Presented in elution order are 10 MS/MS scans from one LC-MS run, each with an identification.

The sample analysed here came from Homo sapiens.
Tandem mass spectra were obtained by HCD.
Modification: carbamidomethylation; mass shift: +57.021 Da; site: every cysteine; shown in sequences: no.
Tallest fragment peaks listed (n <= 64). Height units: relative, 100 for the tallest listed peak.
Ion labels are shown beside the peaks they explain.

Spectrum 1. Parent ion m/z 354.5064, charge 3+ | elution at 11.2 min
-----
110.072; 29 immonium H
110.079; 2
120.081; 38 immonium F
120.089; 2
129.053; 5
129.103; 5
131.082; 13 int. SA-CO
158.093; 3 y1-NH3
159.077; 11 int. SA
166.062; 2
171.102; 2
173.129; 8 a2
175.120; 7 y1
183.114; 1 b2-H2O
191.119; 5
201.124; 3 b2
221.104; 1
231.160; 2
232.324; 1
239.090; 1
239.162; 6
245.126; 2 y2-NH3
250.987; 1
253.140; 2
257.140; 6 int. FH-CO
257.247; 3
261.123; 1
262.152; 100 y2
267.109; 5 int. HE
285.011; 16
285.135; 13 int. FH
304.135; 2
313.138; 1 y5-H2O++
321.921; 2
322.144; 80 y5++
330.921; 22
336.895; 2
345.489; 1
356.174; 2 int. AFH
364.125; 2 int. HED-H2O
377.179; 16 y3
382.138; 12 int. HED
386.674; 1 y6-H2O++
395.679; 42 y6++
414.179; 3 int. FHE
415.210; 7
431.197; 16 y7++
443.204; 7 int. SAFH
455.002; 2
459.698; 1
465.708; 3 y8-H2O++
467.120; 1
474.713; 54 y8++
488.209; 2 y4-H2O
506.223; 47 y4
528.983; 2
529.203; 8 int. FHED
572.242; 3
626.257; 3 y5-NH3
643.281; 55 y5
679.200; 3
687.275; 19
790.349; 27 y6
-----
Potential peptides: {"ISAFHEDSR": "very high"}
PTMs: none | Error: +3.4 ppm | Backbone bonds with an ion: 8 of 8

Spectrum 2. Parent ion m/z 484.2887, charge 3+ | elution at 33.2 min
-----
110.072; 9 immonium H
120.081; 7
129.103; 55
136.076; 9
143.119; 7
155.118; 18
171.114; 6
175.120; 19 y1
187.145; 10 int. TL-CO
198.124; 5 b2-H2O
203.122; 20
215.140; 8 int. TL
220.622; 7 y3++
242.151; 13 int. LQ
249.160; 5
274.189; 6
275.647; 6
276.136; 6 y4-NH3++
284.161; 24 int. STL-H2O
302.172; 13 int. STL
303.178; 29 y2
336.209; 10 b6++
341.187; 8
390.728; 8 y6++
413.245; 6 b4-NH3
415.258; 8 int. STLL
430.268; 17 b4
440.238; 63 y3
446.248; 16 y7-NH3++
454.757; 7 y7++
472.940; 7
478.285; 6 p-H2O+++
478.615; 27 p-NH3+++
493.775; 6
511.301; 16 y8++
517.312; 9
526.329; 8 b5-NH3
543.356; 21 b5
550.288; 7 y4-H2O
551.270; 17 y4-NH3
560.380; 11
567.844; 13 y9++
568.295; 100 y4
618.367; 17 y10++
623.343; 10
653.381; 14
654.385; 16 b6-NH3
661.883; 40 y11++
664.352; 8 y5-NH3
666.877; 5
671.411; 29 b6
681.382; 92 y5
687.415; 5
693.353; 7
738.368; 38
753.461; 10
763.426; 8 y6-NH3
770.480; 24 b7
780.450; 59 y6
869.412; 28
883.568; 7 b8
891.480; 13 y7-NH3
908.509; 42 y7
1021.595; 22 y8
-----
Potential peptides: {"KSTLLQVLQHQR": "very high"}
PTMs: none | Error: +1.8 ppm | Backbone bonds with an ion: 11 of 11

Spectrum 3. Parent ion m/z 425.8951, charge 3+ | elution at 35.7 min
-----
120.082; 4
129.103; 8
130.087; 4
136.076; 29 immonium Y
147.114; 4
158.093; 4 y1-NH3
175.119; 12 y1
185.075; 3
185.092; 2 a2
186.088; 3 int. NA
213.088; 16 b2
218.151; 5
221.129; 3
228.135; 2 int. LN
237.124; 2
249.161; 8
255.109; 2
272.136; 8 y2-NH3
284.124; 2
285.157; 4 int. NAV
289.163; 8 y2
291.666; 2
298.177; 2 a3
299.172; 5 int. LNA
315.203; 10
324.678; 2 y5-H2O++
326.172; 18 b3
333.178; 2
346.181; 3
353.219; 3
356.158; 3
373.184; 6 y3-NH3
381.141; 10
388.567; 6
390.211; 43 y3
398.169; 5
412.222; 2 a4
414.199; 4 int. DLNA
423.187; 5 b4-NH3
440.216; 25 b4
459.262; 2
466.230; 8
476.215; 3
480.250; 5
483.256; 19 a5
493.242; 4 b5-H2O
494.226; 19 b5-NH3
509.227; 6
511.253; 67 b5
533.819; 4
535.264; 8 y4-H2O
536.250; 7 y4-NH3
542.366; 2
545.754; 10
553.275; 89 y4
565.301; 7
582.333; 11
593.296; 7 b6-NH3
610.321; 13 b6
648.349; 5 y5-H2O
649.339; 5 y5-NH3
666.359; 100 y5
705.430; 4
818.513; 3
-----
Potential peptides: {"PDLNAVLYTNR": "very high"}
PTMs: none | Error: +1.2 ppm | Backbone bonds with an ion: 9 of 10

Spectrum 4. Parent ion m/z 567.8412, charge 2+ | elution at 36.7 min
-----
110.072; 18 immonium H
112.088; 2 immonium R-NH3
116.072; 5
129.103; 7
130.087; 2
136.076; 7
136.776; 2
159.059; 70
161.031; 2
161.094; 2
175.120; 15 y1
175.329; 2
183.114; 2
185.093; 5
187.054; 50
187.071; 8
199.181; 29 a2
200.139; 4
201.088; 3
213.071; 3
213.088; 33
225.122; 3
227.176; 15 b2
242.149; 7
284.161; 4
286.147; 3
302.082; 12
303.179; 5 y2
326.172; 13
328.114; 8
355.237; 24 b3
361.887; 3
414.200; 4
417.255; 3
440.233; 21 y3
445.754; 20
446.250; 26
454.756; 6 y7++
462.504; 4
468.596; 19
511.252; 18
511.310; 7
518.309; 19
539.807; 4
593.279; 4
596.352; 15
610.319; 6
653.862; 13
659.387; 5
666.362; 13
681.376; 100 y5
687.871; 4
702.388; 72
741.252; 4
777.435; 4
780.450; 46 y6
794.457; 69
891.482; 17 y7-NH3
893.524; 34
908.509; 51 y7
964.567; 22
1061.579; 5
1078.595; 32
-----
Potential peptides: {"LLQVLQHQR": "very high"}
PTMs: none | Error: +0.8 ppm | Backbone bonds with an ion: 6 of 8

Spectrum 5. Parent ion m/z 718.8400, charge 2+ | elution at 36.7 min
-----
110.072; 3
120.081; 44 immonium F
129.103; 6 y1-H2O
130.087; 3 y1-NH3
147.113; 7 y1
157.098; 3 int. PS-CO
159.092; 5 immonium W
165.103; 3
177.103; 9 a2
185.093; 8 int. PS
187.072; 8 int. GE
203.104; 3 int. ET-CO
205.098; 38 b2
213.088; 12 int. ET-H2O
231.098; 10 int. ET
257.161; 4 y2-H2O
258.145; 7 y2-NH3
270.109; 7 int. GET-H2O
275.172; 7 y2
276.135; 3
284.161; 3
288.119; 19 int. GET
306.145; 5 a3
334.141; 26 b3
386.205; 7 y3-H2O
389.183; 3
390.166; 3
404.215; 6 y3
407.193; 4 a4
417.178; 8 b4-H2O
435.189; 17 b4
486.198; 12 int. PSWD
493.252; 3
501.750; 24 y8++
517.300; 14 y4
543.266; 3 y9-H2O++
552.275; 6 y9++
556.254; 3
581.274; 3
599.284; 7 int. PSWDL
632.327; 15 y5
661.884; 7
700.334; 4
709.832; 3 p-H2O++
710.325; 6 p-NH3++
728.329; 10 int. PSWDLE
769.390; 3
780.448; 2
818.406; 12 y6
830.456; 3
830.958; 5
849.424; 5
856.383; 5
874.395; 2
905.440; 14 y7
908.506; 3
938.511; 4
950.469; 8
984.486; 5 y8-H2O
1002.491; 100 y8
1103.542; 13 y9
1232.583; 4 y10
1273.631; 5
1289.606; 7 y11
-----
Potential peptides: {"FGETPSWDLEQK": "very high"}
PTMs: none | Error: +2.4 ppm | Backbone bonds with an ion: 11 of 11

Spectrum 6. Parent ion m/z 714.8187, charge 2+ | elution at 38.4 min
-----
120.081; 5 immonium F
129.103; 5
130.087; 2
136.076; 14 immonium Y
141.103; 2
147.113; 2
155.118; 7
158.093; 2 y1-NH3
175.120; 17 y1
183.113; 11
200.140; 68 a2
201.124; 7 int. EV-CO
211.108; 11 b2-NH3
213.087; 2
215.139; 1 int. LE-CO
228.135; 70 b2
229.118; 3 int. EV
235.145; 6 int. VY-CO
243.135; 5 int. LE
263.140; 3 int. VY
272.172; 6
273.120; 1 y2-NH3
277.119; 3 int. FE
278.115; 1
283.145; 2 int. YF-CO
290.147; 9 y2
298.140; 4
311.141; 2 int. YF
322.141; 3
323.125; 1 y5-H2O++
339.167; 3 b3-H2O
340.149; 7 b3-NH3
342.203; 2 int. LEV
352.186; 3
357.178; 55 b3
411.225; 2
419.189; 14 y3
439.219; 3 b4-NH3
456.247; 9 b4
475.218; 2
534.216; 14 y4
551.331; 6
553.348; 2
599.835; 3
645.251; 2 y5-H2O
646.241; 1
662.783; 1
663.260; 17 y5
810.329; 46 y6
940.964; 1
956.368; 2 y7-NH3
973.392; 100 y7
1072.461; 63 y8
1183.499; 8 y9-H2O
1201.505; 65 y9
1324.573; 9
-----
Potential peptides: {"NLEVYFEDEDR": "very high"}
PTMs: none | Error: +1.6 ppm | Backbone bonds with an ion: 9 of 10

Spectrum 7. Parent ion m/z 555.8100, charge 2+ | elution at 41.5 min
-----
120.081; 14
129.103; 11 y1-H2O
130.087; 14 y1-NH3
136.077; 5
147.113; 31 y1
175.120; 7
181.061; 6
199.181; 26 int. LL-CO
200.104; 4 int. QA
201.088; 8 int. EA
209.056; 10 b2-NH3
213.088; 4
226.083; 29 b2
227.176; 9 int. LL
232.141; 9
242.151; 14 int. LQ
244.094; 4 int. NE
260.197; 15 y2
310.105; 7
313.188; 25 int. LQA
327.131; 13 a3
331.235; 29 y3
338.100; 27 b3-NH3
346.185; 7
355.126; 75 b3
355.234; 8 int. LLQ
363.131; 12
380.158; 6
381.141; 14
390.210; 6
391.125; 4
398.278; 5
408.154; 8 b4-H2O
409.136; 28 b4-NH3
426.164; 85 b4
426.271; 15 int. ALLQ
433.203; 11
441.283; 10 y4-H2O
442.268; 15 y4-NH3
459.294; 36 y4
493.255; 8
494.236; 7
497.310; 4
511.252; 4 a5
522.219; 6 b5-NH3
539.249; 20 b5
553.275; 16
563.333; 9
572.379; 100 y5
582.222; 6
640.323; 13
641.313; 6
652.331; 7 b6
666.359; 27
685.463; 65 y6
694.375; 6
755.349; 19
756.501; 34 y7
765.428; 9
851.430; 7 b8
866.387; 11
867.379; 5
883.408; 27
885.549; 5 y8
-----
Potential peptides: {"[-17.0265]-QNEALLQAIK": "very high"}
PTMs: cyclisation to pyroglutamate on the N-terminus | Error: -2.4 ppm | Backbone bonds with an ion: 8 of 9

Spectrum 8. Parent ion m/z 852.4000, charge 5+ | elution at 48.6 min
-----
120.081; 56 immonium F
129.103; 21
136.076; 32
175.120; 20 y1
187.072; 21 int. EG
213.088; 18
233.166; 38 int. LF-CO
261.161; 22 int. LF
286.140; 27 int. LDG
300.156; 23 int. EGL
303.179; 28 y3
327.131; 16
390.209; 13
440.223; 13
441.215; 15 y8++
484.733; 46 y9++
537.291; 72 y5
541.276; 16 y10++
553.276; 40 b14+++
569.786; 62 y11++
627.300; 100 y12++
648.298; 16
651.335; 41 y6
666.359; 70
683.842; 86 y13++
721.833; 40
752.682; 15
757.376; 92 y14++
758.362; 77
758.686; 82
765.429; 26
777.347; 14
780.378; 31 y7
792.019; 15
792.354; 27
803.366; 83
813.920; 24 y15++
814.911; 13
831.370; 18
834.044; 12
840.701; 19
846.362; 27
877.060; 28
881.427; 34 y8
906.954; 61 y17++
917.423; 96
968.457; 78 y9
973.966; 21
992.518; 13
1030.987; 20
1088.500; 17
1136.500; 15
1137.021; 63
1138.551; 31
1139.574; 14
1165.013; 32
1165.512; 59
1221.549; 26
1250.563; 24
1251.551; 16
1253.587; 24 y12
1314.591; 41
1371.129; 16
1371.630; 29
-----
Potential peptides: {"[+43.0058]-KARNIRLSEAACEDEDSASEGLGELFLDGLSTENPHGAR": "high"}
PTMs: carbamylation on the N-terminus | Error: -8.4 ppm | Backbone bonds with an ion: 15 of 38

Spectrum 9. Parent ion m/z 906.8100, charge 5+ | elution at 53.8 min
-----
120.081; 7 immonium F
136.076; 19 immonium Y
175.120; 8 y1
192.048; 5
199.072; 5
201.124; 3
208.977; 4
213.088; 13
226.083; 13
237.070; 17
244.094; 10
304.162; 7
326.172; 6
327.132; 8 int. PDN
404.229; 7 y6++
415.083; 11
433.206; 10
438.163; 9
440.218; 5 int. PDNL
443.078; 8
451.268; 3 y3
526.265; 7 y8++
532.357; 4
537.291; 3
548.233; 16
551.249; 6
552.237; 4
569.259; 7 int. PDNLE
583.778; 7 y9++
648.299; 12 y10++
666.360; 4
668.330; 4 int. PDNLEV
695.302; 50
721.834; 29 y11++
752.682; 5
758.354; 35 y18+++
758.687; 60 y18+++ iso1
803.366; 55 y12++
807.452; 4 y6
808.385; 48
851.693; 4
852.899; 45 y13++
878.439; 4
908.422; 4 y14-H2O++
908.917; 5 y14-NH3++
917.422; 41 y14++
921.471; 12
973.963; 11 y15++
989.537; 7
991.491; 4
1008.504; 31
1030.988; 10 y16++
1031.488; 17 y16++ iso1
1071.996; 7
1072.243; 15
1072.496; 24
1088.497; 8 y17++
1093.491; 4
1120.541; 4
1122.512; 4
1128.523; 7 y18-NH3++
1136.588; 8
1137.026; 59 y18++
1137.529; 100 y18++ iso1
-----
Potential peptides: {"[+42.0106]-LMVMFGETPSWDLEQKYCPDNLEVYFEDEDRAELYR": "high"}
PTMs: acetylation on the N-terminus | Error: -0.9 ppm | Backbone bonds with an ion: 14 of 35

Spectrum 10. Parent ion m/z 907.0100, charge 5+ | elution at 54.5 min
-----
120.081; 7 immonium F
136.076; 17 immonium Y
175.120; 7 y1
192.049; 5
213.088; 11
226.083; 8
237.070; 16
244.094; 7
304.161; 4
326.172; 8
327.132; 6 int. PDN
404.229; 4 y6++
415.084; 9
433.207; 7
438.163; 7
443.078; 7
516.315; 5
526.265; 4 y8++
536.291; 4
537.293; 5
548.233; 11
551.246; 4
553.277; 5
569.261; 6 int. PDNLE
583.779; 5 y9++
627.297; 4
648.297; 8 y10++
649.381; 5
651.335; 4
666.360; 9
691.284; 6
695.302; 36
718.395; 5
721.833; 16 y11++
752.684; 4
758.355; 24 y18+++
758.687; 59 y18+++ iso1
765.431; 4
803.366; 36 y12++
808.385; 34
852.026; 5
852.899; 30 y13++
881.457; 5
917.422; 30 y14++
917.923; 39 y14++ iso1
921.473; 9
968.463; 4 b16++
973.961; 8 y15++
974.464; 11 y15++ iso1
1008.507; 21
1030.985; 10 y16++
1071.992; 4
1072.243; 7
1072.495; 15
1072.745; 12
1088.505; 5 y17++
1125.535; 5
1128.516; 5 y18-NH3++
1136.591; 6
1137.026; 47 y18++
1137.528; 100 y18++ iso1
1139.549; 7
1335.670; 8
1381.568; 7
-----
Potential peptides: {"[+43.0058]-LMVMFGETPSWDLEQKYCPDNLEVYFEDEDRAELYR": "high"}
PTMs: carbamylation on the N-terminus | Error: +0.1 ppm | Backbone bonds with an ion: 14 of 35